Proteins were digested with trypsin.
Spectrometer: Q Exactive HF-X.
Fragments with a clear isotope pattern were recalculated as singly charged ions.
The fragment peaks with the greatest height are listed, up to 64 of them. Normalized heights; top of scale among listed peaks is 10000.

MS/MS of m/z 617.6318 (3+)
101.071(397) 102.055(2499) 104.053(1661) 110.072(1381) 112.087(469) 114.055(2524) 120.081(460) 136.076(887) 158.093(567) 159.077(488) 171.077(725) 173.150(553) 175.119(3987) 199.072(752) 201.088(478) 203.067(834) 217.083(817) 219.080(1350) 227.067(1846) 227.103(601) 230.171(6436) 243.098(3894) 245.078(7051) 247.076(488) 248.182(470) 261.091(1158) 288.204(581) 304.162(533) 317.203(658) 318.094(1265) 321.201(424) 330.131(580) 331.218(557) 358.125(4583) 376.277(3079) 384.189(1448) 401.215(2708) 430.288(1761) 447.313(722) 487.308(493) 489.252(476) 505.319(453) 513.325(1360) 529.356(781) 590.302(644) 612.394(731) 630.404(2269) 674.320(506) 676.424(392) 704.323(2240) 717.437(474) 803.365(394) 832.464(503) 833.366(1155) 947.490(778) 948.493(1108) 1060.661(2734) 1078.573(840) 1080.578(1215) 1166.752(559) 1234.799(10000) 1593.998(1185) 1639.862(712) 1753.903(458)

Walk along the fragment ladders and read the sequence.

Precursor (3+) at m/z 617.6318: neutral mass 1849.874 Da.

Start at 19.018 (water plus a proton) and follow the y series from the C-terminus:
y1 175.119: +156.101 = R
y2 304.162: +129.043 = E
y3 401.215: +97.053 = P
y ion 704.323: +303.108 = unidentified residues
y ion 833.366: +129.043 = E
Intact peptide (MH+) less the final y ion: 1017.51 = unidentified residues

The b series goes from the N-terminus, and its starting value is a proton (1.007):
b1 317.203: +316.196 = S with the terminal +229.16
b2 430.288: +113.085 = L/I
b4 630.404: +200.116 = maybe L/I + S, or T + V; order not shown
b5 717.437: +87.033 = S
b6 832.464: +115.027 = D
b7 947.490: +115.026 = D

Given the precursor mass, the b ion at 947.490 and the y ion at 833.366 break bonds that are 71.03 apart: A

Together the steps give (+229.16)-SL(200.116 Da)SDDAE(303.108 Da)PER, with each open stretch written as its mass. Any L could be I.

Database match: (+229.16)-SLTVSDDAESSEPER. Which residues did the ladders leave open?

200.116 = TV (calculated 200.116)
303.108 = SSE (calculated 303.107)
Peptide mass: 1849.874 Da (calculated).

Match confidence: confident
Peak assignments: 230.171: cleaved tag; 175.119: y1; 401.215: y3; 102.055: imm(E); 630.404: b4; 704.323: y6; 430.288: b2; 384.189: y3-NH3; 513.325: b3-H2O; 318.094: internal SDD; 833.366: y7; 947.490: b7; 612.394: b4-H2O; 317.203: b1; 158.093: y1-NH3; 304.162: y2; 832.464: b6; 717.437: b5; 112.087: imm(R-NH3)